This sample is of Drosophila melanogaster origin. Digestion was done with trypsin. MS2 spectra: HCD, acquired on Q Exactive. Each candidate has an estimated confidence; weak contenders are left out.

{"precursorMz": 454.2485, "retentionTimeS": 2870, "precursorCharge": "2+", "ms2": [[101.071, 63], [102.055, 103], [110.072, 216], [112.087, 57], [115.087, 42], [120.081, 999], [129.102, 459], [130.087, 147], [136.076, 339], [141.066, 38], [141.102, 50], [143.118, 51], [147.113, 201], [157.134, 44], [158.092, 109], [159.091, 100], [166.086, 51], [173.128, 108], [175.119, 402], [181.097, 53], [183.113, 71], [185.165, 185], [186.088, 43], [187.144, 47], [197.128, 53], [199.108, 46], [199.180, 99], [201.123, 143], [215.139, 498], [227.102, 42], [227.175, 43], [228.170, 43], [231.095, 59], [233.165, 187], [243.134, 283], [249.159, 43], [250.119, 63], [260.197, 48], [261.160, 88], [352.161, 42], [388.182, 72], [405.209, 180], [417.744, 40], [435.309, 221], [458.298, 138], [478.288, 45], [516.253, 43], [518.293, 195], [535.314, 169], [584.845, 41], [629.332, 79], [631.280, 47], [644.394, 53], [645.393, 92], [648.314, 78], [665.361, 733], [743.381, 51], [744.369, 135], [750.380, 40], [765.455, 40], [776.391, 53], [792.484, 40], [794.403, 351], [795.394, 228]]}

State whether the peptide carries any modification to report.
None to report.

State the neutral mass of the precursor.
906.482 Da, calculated as (m/z − 1.00728) × 2.

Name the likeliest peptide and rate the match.
IEFLTER, 99%

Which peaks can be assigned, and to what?
imm. F 120.081; y5 665.361; a2 215.139; y1 175.119; y6 794.403; b2 243.134; y4 518.293; internal FL-CO 233.165; y3 405.209; y1-NH3 158.092; imm. E 102.055; internal FL 261.160; y3-NH3 388.182; internal TE 231.095; imm. R-NH3 112.087; y6-H2O 776.391

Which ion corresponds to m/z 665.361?
m/z 665.361 is labelled y5, which refers to the last 5 residues (FLTER), charge 1+.

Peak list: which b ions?
b2.

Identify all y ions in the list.
y1, y3, y4, y5 and y6.

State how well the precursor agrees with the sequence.
The theoretical m/z is 454.2478, which gives an error of +1.5 ppm.